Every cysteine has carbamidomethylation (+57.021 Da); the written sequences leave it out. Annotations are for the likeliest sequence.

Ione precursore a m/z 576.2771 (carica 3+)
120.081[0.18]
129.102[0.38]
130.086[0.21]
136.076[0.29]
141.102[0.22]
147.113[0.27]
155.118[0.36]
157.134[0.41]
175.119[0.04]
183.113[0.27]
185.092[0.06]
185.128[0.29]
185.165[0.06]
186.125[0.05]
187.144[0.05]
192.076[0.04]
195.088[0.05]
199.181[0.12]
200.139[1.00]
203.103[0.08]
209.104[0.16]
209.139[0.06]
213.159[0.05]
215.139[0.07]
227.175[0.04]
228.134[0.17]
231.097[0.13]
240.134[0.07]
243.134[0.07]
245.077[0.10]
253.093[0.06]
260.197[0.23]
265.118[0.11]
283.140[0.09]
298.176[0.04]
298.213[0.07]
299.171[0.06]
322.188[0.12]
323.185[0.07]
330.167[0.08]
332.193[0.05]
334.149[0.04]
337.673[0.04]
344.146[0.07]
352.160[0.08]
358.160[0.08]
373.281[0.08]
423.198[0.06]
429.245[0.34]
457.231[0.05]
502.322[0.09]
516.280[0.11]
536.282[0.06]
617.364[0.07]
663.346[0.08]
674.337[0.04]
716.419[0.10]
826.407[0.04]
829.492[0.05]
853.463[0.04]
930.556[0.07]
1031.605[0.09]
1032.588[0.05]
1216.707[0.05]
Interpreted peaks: immonium F 120.081 | y_1-H2O+ 129.102 | y_1-NH3+ 130.086 | immonium Y 136.076 | y_1+ 147.113 | a_2+ 203.103 | b_2+ 231.097 | int PGQ 283.140 | b_3+ 330.167 | y_3+ 332.193 | y_4+ 429.245 | y_5+ 516.280 | y_6+ 663.346 | y_7+ 826.407
Plausible peptides:
  TEVLEAEEYFSPGQK | near certain
Cleavages seen: 8 of 14
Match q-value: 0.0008
Neutral mass: 1725.809 Da

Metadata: Organism: Hyphomicrobium sp. MC8b. Proteolysis: trypsin. Measured on Q Exactive HF.